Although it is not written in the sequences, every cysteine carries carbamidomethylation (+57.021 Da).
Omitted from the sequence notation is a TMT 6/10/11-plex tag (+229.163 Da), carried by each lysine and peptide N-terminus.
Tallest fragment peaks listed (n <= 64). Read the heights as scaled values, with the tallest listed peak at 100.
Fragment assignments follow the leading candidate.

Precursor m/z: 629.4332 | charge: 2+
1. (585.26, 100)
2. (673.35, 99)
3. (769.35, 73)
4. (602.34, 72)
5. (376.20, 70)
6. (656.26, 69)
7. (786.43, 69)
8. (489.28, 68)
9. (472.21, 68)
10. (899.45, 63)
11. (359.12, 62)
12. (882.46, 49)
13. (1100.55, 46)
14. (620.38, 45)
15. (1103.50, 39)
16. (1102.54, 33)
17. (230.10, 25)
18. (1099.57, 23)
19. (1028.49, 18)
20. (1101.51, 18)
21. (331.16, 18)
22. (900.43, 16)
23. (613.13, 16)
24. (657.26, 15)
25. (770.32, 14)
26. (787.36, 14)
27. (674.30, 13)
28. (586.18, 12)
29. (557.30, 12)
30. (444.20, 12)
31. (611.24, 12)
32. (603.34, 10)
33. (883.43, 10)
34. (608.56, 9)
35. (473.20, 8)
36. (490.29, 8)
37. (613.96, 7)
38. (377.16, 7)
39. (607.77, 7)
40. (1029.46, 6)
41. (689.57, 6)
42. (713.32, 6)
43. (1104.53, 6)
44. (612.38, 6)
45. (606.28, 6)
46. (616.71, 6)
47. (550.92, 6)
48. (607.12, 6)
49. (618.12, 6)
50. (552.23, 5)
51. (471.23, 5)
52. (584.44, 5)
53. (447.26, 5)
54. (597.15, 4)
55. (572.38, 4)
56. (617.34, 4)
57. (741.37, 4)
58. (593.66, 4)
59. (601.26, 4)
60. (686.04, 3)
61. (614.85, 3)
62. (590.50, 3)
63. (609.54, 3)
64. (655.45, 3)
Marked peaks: y1 (376.20), y2 (489.28), y3 (602.34), y4 (673.35), y5 (786.43), y6 (899.45), b1 (359.12), b2 (472.21), b3 (585.26), b4 (656.26), b5 (769.35), b6 (882.46), y2-H2O (471.23), y4-H2O (655.45), a1 (331.16), a2 (444.20), a3 (557.30), a5 (741.37), prec-H2O++ (620.38), y1 M+1 (377.16), b2 M+1 (473.20), y2 M+1 (490.29), b3 M+1 (586.18), y3 M+1 (603.34), b4 M+1 (657.26), y4 M+1 (674.30), b5 M+1 (770.32), y5 M+1 (787.36), b6 M+1 (883.43), y6 M+1 (900.43)
First choice: EILALLK
Conf.: low, 60%
Alternative assignments: ELLALLK, very low, 15%; EILAILK, very low, 15%; ELIALLK, very low, 15%
I/L variants: identical fragment masses.

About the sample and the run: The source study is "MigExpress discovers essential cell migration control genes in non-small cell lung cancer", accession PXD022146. The sample comes from Homo sapiens. Recorded for this sample: material: cultured cells (cell lysate); medium: RPMI with 10% FBS. The peptides come from proteins digested with trypsin. Fragmentation was carried out by CID, with Orbitrap Fusion Lumos as the instrument. Fragments were measured at unit resolution, so match them within 0.5 m/z.